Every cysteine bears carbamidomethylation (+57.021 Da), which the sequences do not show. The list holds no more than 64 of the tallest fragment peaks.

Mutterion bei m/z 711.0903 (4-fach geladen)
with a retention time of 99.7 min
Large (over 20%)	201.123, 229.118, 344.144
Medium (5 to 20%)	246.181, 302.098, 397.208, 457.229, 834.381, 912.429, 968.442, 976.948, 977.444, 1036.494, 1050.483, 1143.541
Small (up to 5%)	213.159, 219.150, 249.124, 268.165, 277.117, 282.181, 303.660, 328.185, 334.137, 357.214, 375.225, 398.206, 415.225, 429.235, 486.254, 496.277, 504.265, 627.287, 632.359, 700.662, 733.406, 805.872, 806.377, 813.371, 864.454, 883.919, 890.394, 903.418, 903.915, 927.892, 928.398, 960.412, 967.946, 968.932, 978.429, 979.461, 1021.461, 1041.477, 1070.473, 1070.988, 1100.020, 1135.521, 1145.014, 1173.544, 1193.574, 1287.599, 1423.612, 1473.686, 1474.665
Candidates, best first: {"DIDLVSVFEGVGHWNHGDMTKEEVK": "99%"}
PTMs: none
Precursor error: -4.2 ppm
Bond coverage: 22 of 24
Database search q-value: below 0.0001
Protein's organism: Streptococcus mutans
Observed mass: 2840.332 Da
Ions assigned:
* 201.123 = a2
* 229.118 = b2
* 344.144 = b3
* 1050.483 = y18++
* 912.429 = y16++
* 1143.541 = y20++
* 977.444 = y17++ iso1
* 834.381 = y14++
* 1036.494 = y9
* 457.229 = b4
* 246.181 = y2
* 976.948 = y17++
* 968.442 = y17-NH3++
* 328.185 = DLV internal
* 277.117 = FE internal
* 1100.020 = y19++
* 864.454 = y7
* 1473.686 = y12
* 1287.599 = y11
* 903.915 = y16-NH3++
* 504.265 = y4
* 1173.544 = y10
* 806.377 = y13++ iso1
* 249.124 = FE-CO internal
* 1041.477 = y18-H2O++
* 700.662 = y18+++
* 213.159 = LV internal
* 883.919 = y15++
* 429.235 = a4
* 334.137 = FEG internal
* 375.225 = y3
* 632.359 = y5
* 979.461 = y8
* 805.872 = y13++
* 967.946 = y17-H2O++
* 733.406 = y6
* 357.214 = y3-H2O
* 486.254 = y4-H2O

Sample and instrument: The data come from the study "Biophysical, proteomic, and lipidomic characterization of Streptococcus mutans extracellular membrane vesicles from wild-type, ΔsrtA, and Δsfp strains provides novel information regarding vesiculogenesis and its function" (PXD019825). The biological source of the sample is Streptococcus mutans serotype C. Experimental condition: material: cytoplasmic membrane; medium: Terleckyj defined medium; genotype: wild type. Peptides were produced with trypsin as the protease. Mass spectrometer used: Q Exactive HF.